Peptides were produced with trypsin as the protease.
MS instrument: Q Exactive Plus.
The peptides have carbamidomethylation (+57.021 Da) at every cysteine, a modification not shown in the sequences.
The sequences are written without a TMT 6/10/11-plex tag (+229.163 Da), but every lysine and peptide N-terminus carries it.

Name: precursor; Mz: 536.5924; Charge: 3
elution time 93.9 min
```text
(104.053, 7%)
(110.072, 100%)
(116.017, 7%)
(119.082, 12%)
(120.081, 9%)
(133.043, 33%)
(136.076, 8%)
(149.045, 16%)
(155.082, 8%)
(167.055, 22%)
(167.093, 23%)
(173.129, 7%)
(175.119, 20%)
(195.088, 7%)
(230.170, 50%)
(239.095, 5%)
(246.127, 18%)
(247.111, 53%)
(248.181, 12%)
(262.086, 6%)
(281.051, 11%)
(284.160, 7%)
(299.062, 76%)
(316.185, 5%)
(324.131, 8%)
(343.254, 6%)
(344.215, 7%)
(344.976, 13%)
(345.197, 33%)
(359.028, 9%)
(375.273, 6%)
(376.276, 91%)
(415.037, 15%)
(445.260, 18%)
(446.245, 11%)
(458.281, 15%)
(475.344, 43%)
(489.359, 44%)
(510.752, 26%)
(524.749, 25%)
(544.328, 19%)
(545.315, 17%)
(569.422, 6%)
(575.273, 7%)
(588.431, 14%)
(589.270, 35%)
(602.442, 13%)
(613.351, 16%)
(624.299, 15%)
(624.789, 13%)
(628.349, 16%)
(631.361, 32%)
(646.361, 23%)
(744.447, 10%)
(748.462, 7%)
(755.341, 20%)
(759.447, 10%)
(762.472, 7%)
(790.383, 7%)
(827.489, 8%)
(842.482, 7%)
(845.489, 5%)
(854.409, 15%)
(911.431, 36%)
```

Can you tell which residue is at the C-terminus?
M (methionine).

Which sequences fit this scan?
* FSCMVGHEALPM (prob. 99%)

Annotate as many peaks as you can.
[(110.07, "imm H"), (247.11, "y2"), (230.17, "tag ion"), (911.43, "b6"), (589.27, "b8^2"), (133.04, "imm C(cam)"), (524.75, "b7^2"), (755.34, "b4"), (624.30, "b3"), (854.41, "b5"), (624.79, "b9^2"), (120.08, "imm F"), (324.13, "int GHE"), (104.05, "imm M")]

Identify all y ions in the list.
y2.

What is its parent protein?
Ig-like domain-containing protein (A0A8C0Q611), residues 410 to 421 (other genes whose proteins hold it: 8).